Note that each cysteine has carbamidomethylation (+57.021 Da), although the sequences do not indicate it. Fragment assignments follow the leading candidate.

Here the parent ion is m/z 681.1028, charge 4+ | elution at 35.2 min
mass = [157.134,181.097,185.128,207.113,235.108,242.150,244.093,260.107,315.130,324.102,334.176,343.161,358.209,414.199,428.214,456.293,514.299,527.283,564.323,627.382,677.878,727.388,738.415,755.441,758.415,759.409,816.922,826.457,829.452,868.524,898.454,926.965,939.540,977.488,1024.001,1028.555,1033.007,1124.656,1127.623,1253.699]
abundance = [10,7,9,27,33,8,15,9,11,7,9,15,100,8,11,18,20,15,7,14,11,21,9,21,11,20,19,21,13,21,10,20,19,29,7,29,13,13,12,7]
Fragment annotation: 564.323 = y4; 727.388 = y5; 826.457 = y6; 939.540 = y7; 1124.656 = y9; 1253.699 = y10; 677.878 = y11^2; 759.409 = y12^2; 816.922 = y13^2; 898.454 = y14^2; 926.965 = y15^2; 977.488 = y16^2; 185.128 = b2; 428.214 = b4; 527.283 = b5; 1033.007 = y17-NH3^2; 157.134 = a2; 315.130 = int ANE; 343.161 = int NEV; 414.199 = int ANEV
Candidates:
* IANEVLQTGYDYTEGKIVYNRFK (99%)
Formula: C124H189N31O38
Share of listed intensity explained: 42%
Bond coverage: 15 of 22
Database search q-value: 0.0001
Taxon: Drosophila melanogaster
Neutral mass: 2720.382 Da
Probably co-isolated: AYVCIQLGVPGGK, 2+, precursor 681.37. Ions: 235.108 = b2; 334.176 = b3; 358.209 = y4; 514.299 = y6; 627.382 = y7; 755.441 = y8; 868.524 = y9; 1028.555 = y10; 1127.623 = y11

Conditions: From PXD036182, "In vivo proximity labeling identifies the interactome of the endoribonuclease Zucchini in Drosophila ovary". The sample derives from Drosophila melanogaster. The sample: material: ovary; genotype: transgenic Zucchini-TurboID; treatment: bait: Zucchini-TurboID; extract: streptavidin-enriched biotinylated peptides. Cleavage enzyme: trypsin. Acquisition: HCD on Orbitrap Eclipse.